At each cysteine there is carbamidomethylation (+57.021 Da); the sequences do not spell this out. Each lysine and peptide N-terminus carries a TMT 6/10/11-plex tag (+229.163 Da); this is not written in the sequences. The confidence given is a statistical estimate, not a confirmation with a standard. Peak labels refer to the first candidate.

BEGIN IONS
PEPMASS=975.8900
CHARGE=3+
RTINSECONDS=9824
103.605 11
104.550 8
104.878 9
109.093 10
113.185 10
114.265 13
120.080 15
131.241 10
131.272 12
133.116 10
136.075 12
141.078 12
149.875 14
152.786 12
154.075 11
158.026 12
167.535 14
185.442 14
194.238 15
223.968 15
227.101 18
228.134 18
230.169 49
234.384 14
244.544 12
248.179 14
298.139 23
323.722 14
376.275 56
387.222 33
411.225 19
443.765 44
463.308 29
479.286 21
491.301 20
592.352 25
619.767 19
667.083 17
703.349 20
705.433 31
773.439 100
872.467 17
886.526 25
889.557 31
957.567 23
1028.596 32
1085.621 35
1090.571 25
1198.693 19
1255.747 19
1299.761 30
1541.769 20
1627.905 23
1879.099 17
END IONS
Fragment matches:
- 120.08: imm(F)
- 230.17: whole tag
- 298.14: int(PEA)
- 376.28: y1
- 411.23: int(PAEI)
- 463.31: y2
- 592.35: y3
- 705.43: y4
- 773.44: b5
- 886.53: b6
- 889.56: y6
- 957.57: b7
- 1028.60: b8
- 1085.62: b9
- 1198.69: b10
- 1299.76: b11
Shortlist:
1) FPEAVLAAGLTPETPAEILALESK (99%)
Mods: only the fixed ones
Molecular formula: C129[13C]8H223N27[15N]2O40
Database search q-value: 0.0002
Protein match: Threonine synthase-like 2 (THNSL2, A0ABI7W0C8)
Residues: 429-452
Observed mass: 2924.648 Da
Order not shown by the fragments: F1-V5, P12-I18, L19-A20

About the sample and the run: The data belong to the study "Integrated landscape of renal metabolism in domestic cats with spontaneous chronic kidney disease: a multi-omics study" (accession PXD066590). Sample from Felis catus. Sample conditions: material: kidney cortex. Proteins were proteolysed with trypsin. Measured on Orbitrap Fusion Lumos.